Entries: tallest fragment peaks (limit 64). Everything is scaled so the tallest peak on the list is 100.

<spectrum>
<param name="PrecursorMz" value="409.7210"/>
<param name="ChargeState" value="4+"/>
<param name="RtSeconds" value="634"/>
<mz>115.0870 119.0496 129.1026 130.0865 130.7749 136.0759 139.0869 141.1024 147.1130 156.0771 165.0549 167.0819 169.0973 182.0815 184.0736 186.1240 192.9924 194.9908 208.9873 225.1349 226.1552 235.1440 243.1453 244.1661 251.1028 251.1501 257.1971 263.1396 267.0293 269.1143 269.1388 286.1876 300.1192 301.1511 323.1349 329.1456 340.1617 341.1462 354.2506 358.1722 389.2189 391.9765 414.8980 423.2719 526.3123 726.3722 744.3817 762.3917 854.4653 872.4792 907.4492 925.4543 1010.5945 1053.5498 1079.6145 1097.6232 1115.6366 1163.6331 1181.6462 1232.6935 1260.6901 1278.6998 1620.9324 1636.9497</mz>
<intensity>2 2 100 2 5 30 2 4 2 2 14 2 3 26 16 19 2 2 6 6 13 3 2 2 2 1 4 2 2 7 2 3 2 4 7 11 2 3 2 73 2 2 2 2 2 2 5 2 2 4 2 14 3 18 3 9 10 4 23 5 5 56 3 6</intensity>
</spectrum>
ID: GKGDPKKPRGKMSSY
Posterior probability: 98%
Also possible: none
Formula: C70H118N22O21S
Monoisotopic mass: 1634.8563 Da
Precursor mass error: -0.8 ppm
Explained intensity: 55%
Cleavages seen: 8 of 14
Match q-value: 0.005
Neutral mass: 1634.855 Da
Stretches of unproven order: G1-K2, P8-S13
Identified fragments: 182.0815 is y1, 269.1143 is y2, 925.4543 is y8, 1053.5498 is y9, 1181.6462 is y10, 1278.6998 is y11, 186.1240 is b2, 243.1453 is b3, 358.1722 is b4, 251.1028 is y2-18, 907.4492 is y8-18, 1163.6331 is y10-18, 1260.6901 is y11-18, 169.0973 is b2-17, 225.1349 is b3-18, 340.1617 is b4-18, 341.1462 is b4-17, 226.1552 is int PK, 257.1971 is int KK, 301.1511 is int KGD, 354.2506 is int PKK, 136.0759 is imm(Y)

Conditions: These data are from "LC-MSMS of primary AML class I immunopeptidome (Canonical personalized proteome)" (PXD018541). The sample derives from Homo sapiens. Keep in mind that nobody digested this sample with a protease before measuring it. Spectra were acquired on Q Exactive HF.